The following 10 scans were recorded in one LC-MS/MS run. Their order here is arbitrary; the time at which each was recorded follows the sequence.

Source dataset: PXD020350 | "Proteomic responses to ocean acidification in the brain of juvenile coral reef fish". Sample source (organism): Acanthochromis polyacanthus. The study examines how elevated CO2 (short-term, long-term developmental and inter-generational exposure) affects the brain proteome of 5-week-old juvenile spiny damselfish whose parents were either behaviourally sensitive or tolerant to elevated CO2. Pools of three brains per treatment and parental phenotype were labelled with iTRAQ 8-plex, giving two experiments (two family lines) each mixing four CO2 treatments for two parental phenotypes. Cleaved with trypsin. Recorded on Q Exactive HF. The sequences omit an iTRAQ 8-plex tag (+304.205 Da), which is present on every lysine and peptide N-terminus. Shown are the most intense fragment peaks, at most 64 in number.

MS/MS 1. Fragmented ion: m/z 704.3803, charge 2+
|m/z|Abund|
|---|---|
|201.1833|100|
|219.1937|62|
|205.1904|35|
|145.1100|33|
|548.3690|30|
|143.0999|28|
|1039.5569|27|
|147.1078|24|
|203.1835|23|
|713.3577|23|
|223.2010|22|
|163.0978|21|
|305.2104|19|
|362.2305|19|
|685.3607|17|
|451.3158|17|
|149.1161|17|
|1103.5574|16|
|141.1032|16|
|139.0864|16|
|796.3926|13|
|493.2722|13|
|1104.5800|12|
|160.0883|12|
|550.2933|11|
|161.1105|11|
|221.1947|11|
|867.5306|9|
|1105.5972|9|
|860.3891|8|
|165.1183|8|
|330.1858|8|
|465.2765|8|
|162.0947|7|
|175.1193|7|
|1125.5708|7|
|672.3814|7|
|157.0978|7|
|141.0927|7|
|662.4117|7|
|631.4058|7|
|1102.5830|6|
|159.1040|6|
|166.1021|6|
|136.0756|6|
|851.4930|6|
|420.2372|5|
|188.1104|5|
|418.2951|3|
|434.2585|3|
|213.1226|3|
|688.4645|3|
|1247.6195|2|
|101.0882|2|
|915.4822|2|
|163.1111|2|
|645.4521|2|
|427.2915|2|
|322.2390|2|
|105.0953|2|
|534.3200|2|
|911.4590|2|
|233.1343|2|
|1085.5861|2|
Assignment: GMGYM(ox)PK
Probability correct: 0.99
Assignments:
136.0756,Imm-Y
305.2104,intact tag
362.2305,b1
451.3158,y1
465.2765,a2
493.2722,b2
548.3690,y2
550.2933,b3
631.4058,y3-CH4SO
672.3814,precursor-CH4SO++
685.3607,a4
713.3577,b4
796.3926,b5-CH4SO
851.4930,y5-CH4SO
860.3891,b5
915.4822,y5
RT: 13.9 min

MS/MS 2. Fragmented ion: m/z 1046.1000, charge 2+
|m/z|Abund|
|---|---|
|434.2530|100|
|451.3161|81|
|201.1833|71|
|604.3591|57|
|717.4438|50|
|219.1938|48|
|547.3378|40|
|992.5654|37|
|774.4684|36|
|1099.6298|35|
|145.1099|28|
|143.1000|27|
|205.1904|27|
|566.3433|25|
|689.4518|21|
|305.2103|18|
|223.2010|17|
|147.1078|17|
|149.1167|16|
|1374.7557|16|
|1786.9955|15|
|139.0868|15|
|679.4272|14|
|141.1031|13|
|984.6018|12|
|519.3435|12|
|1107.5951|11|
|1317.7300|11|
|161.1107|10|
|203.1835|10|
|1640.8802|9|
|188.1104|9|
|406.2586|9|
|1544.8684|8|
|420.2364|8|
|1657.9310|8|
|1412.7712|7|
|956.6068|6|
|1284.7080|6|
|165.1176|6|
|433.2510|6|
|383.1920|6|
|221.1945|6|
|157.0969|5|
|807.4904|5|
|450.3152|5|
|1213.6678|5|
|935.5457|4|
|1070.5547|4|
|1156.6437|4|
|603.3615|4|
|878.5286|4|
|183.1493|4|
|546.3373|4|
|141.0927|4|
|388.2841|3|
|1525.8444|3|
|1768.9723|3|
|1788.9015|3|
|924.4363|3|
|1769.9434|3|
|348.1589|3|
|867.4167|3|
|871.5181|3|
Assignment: ELGLGPIDGGAQIDK
Probability correct: 0.99
Assignments:
305.2103,intact tag
383.1920,int. GPID
406.2586,a1
434.2530,b1
451.3161,y1
519.3435,a2
547.3378,b2
566.3433,y2
604.3591,b3
679.4272,y3
689.4518,a4
717.4438,b4
774.4684,b5
807.4904,y4
871.5181,b6
878.5286,y5
935.5457,y6
956.6068,a7
984.6018,b7
992.5654,y7
1099.6298,b8
1107.5951,y8
1156.6437,b9
1213.6678,b10
1284.7080,b11
1317.7300,y10
1374.7557,y11
1412.7712,b12
1525.8444,b13
1544.8684,y13
1640.8802,b14
1657.9310,y14
RT: 27.9 min

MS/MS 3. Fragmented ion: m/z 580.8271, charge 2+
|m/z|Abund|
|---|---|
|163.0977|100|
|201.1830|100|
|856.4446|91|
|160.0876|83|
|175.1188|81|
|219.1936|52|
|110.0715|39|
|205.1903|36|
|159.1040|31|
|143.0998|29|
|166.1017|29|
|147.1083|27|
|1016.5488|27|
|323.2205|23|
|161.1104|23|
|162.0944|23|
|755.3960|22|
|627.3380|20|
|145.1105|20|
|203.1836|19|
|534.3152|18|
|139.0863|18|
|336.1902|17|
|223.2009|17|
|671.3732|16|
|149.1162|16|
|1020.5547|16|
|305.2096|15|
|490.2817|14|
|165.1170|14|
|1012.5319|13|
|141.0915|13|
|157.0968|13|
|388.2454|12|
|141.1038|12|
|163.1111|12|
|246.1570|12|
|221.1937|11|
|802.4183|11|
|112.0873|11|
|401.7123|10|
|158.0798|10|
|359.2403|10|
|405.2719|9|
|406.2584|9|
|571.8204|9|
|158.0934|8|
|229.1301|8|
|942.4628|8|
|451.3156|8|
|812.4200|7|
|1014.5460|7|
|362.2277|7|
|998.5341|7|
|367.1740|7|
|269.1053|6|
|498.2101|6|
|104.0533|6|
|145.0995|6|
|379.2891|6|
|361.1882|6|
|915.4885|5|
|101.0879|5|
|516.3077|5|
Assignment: TQHMIAR
Probability correct: 0.99
Assignments:
104.0533,Imm-M
110.0715,Imm-H
112.0873,Imm-R-NH3
158.0934,y1-NH3
175.1188,y1
229.1301,y2-NH3
246.1570,y2
305.2096,intact tag
359.2403,y3
401.7123,b4++
406.2584,b1
490.2817,y4
516.3077,b2-H2O
534.3152,b2
571.8204,precursor-H2O++
627.3380,y5
671.3732,b3
755.3960,y6
802.4183,b4
915.4885,b5
RT: 6.8 min

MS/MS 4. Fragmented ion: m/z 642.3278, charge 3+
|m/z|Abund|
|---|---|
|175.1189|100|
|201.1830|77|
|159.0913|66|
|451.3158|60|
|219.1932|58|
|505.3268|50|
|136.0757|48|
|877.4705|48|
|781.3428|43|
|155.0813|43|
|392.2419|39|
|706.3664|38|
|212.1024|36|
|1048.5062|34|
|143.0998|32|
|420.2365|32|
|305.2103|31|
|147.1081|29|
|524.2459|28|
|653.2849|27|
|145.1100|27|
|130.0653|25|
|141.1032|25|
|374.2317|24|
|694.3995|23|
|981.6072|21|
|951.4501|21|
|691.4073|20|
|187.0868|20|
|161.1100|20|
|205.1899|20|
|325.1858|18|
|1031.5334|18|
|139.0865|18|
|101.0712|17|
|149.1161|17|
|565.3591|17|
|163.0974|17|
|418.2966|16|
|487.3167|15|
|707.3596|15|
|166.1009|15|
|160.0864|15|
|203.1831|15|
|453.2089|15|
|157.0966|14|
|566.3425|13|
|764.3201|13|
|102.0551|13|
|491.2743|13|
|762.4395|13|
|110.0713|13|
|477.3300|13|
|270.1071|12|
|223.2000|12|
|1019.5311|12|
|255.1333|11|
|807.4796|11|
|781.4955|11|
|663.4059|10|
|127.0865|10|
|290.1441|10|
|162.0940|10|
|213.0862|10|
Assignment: SLWADPGIQEAYDR
Probability correct: 0.99
Assignments:
101.0712,Imm-Q
102.0551,Imm-E
136.0757,Imm-Y
159.0913,Imm-W
175.1189,y1
270.1071,int. DPG
290.1441,y2
305.2103,intact tag
392.2419,b1
453.2089,y3
477.3300,a2
487.3167,b2-H2O
505.3268,b2
524.2459,y4
653.2849,y5
663.4059,a3
691.4073,b3
762.4395,b4
764.3201,y6-NH3
781.3428,y6
877.4705,b5
951.4501,y8
1031.5334,b7
1048.5062,y9
RT: 29.1 min

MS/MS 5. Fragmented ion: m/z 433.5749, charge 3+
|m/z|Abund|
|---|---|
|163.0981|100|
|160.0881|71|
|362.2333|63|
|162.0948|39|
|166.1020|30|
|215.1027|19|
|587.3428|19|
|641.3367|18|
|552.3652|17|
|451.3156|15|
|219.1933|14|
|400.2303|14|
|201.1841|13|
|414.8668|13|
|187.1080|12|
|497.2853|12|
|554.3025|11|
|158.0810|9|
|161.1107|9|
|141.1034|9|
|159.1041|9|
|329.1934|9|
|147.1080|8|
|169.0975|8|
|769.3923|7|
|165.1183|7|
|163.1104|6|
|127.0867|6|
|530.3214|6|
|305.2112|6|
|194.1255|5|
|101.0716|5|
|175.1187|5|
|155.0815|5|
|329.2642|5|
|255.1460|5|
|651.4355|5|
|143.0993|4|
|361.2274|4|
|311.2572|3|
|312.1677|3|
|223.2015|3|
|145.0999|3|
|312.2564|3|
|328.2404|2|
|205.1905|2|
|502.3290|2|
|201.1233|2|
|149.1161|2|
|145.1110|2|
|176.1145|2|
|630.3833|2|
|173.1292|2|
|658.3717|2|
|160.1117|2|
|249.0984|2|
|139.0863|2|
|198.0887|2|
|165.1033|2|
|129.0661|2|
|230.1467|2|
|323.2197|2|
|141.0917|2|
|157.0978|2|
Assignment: GPAGASGPAGPR
Probability correct: 0.99
Assignments:
165.1033,y3++
175.1187,y1
255.1460,y2-NH3
305.2112,intact tag
312.1677,y3-NH3
329.1934,y3
362.2333,b1
400.2303,y4
497.2853,y5
502.3290,a3
530.3214,b3
554.3025,y6
587.3428,b4
630.3833,a5
641.3367,y7
658.3717,b5
769.3923,y9
RT: 9.5 min

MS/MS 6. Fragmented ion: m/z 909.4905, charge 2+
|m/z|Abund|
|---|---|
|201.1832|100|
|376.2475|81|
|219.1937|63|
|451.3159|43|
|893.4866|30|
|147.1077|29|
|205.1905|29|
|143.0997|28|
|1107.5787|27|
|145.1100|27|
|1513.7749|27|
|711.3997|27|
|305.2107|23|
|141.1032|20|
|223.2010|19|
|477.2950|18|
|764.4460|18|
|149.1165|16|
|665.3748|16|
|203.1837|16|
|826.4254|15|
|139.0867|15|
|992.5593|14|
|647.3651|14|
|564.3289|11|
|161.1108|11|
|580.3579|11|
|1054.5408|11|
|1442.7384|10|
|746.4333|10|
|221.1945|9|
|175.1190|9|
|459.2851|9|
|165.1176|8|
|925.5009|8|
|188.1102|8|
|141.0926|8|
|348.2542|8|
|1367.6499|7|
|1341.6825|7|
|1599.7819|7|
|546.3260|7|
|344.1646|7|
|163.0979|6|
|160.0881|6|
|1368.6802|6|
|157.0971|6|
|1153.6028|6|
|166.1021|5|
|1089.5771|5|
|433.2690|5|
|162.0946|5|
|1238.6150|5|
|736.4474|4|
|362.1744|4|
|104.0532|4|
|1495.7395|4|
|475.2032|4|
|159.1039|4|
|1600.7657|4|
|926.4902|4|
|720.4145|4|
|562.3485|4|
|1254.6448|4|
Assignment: ATSTVEVDMEK
Probability correct: 0.99
Assignments:
104.0532,Imm-M
305.2107,intact tag
348.2542,a1
376.2475,b1
451.3159,y1
459.2851,b2-H2O
477.2950,b2
562.3485,y2-H2O
564.3289,b3
580.3579,y2
647.3651,b4-H2O
665.3748,b4
711.3997,y3
736.4474,a5
746.4333,b5-H2O
764.4460,b5
826.4254,y4
893.4866,b6
925.5009,y5
992.5593,b7
1054.5408,y6
1089.5771,b8-H2O
1107.5787,b8
1153.6028,y7
1238.6150,b9
1254.6448,y8
1341.6825,y9
1367.6499,b10
1442.7384,y10
RT: 19.9 min

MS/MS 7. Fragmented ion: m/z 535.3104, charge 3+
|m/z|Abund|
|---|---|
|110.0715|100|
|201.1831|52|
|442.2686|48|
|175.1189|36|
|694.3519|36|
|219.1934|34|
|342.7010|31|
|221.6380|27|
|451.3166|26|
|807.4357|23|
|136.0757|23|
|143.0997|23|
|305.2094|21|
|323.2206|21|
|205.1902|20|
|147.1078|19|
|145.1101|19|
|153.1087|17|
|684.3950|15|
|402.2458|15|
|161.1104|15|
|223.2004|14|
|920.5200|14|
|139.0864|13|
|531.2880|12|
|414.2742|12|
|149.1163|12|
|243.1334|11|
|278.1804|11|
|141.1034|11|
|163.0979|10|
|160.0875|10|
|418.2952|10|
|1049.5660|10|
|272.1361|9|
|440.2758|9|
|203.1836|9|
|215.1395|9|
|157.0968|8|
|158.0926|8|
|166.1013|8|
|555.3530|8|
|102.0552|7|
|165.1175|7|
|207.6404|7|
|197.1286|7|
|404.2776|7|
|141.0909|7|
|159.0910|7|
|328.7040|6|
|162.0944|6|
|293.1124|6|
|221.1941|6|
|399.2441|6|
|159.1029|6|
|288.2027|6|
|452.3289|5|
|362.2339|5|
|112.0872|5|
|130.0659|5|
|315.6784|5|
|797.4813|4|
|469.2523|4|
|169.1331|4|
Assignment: HLEIIYEINR
Probability correct: 0.99
Assignments:
102.0552,Imm-E
110.0715,Imm-H
112.0872,Imm-R-NH3
136.0757,Imm-Y
158.0926,y1-NH3
175.1189,y1
215.1395,int. LE-CO
221.6380,b1++
243.1334,int. LE
272.1361,y2-NH3
278.1804,b2++
293.1124,int. YE
342.7010,b3++
399.2441,b4++
402.2458,y3
414.2742,a1
442.2686,b1
531.2880,y4
555.3530,b2
684.3950,b3
694.3519,y5
797.4813,b4
807.4357,y6
920.5200,y7
1049.5660,y8
RT: 24.2 min

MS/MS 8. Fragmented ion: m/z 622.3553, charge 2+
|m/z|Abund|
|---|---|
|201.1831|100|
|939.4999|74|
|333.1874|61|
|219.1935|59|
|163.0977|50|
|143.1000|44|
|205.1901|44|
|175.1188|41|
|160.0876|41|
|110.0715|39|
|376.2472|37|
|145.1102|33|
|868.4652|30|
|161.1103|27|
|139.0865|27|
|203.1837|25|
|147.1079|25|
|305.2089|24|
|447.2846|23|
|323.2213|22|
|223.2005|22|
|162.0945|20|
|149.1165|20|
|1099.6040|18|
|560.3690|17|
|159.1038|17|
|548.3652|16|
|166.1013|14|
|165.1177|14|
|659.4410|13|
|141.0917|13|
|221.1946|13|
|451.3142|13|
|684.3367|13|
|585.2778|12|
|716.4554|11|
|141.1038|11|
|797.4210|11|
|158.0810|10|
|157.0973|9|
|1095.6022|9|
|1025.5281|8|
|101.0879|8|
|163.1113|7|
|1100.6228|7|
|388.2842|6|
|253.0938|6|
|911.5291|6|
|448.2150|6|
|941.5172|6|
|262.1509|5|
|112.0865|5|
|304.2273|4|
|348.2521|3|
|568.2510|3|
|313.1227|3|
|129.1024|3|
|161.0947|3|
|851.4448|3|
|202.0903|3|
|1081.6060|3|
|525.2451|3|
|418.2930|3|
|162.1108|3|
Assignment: AAIVHDASR
Probability correct: 0.99
Assignments:
110.0715,Imm-H
112.0865,Imm-R-NH3
175.1188,y1
262.1509,y2
333.1874,y3
348.2521,a1
376.2472,b1
447.2846,b2
448.2150,y4
560.3690,b3
568.2510,y5-NH3
585.2778,y5
659.4410,b4
684.3367,y6
797.4210,y7
851.4448,y8-NH3
868.4652,y8
911.5291,b6
RT: 11.0 min

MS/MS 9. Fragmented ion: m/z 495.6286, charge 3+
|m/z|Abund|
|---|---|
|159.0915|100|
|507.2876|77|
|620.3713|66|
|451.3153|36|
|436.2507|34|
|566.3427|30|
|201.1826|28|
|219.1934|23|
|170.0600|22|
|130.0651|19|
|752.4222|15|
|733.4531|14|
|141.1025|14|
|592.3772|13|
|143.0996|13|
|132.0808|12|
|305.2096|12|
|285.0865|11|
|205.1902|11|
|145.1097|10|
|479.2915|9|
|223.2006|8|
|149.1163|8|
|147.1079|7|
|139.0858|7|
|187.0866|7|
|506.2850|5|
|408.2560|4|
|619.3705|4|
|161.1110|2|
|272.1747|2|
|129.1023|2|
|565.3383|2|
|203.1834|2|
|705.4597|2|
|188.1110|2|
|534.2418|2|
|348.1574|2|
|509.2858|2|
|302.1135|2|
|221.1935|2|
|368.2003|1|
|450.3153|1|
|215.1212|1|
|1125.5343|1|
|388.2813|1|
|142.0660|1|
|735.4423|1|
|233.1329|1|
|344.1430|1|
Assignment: MALIWDK
Probability correct: 0.99
Assignments:
159.0915,Imm-W
302.1135,int. WD
305.2096,intact tag
368.2003,y3-NH3++
408.2560,a1
436.2507,b1
451.3153,y1
479.2915,a2
507.2876,b2
566.3427,y2
592.3772,a3
620.3713,b3
705.4597,a4
733.4531,b4
752.4222,y3
RT: 31.6 min

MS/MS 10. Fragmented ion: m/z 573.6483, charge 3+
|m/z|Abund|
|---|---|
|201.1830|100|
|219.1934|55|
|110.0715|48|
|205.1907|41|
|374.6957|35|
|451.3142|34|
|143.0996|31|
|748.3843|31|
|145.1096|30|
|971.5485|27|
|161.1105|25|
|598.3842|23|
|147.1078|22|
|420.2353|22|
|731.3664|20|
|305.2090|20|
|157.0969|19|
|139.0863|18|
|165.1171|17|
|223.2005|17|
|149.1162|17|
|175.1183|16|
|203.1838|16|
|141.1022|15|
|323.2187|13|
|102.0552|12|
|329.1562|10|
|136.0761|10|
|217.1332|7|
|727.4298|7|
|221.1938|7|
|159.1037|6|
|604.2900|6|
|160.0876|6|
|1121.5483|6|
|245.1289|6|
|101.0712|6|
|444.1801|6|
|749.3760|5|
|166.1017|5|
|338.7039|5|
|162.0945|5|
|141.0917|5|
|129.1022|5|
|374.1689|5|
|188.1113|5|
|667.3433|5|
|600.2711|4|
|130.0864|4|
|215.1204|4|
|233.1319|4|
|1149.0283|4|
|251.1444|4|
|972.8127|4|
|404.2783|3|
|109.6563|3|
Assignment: DRGDPFEFK
Probability correct: 0.99
Assignments:
102.0552,Imm-E
305.2090,intact tag
329.1562,int. RGD
374.1689,int. PFE
374.6957,b4++
420.2353,b1
451.3142,y1
598.3842,y2
727.4298,y3
731.3664,b4-NH3
748.3843,b4
971.5485,y5
1121.5483,b7
RT: 19.9 min